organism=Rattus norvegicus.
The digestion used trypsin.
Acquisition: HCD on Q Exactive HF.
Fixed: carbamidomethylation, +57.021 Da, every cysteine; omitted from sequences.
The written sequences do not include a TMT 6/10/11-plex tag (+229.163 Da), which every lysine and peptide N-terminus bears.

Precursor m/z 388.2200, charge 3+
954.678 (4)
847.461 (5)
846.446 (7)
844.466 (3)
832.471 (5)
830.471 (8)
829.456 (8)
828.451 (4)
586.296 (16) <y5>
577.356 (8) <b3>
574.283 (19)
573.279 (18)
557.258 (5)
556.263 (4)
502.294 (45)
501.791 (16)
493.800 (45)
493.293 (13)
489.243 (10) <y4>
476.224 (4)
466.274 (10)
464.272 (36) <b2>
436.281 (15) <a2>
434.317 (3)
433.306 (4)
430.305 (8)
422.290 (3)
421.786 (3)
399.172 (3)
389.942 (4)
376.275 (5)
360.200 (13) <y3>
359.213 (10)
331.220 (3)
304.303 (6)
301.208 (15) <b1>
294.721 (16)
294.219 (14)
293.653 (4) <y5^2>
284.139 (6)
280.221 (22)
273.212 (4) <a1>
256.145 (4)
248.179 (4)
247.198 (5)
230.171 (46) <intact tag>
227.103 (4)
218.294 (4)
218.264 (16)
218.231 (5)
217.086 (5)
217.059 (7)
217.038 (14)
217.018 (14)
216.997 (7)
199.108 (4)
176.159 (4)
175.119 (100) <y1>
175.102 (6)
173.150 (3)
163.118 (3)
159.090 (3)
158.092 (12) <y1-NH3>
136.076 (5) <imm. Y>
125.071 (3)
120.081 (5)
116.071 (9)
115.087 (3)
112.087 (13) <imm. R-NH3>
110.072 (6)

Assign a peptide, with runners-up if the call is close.
#1 AYIPEGQR [0.98]

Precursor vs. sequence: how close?
The calculated m/z is 388.2188, so the error is +3.1 ppm.

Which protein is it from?
Somatotropin (Gh1, P01244), residues 60 to 67.

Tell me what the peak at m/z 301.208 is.
What appears at m/z 301.208 is b1, namely the first residue (A), charge 1+.

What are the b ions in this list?
b1, b2 and b3.